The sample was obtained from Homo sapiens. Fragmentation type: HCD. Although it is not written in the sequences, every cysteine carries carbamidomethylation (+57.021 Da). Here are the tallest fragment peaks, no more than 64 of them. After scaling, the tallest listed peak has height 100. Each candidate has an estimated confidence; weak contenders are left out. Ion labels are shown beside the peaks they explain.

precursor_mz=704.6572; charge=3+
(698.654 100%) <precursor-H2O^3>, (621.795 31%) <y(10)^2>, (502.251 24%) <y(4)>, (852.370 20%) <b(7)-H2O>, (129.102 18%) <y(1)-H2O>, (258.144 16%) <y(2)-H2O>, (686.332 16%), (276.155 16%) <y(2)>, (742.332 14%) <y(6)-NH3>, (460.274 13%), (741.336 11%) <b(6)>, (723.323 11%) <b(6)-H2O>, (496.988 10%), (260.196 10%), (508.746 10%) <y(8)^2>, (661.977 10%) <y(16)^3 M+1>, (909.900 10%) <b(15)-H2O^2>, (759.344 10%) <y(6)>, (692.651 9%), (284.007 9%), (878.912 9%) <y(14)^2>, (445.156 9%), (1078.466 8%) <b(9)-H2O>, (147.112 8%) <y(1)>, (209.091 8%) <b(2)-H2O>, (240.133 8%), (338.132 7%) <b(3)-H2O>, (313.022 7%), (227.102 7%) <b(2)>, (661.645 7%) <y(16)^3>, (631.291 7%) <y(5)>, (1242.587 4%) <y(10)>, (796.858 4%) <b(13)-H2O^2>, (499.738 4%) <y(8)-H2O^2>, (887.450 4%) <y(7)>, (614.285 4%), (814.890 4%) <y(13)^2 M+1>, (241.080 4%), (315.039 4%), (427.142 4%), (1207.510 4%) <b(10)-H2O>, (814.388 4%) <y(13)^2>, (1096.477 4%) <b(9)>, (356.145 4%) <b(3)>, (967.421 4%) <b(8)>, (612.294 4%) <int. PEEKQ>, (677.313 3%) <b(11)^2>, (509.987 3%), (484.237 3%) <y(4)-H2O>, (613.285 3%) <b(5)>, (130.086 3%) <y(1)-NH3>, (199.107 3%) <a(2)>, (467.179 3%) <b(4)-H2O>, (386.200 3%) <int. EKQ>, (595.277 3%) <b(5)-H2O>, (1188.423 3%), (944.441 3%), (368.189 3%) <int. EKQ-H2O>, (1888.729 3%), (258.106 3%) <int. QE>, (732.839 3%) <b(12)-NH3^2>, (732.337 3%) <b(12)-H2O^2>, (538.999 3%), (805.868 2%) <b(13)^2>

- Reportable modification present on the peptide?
  No modifications to list.

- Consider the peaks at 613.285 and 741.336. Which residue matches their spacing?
  Gap of 128.051 observed, consistent with residue mass 128.059 for glutamine (Q).

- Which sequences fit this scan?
  EPEEKQEPEEKQEPEEK
Reliability: almost certain
Also possible: none close